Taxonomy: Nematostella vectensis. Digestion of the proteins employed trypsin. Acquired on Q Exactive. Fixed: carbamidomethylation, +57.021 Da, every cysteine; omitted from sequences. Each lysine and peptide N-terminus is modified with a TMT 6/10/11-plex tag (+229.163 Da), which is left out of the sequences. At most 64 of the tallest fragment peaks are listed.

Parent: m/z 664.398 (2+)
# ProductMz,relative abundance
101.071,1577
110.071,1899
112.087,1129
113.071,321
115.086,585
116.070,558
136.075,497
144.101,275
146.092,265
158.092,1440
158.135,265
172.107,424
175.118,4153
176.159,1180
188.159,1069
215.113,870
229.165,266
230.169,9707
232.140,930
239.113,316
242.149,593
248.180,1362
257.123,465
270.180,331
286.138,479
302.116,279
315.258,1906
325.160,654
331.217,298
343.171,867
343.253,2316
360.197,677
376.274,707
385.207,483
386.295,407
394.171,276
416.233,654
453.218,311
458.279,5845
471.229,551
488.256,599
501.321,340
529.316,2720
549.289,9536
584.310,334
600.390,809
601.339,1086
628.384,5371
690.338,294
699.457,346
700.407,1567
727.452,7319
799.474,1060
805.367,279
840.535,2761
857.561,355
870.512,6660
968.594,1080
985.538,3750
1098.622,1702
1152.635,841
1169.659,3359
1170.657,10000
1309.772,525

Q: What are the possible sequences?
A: LDAVVIQQGR (confidence 99%)

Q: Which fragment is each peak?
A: 230.169 whole tag, 727.452 b5, 870.512 y8, 458.279 b2, 628.384 b4, 175.118 y1, 985.538 y9, 840.535 b6, 529.316 b3, 343.253 b1, 315.258 a1, 101.071 Imm-Q, 700.407 y6, 158.092 y1-NH3, 112.087 Imm-R-NH3, 601.339 y5, 968.594 b7, 799.474 y7, 232.140 y2, 215.113 y2-NH3, 343.171 y3-NH3, 600.390 a4, 360.197 y3, 488.256 y4, 242.149 internal-IQ, 471.229 y4-NH3, 385.207 internal-DAVV, 286.138 internal-DAV, 257.123 internal-QQ, 699.457 a5, 501.321 a3, 584.310 y5-NH3, 270.180 internal-AVV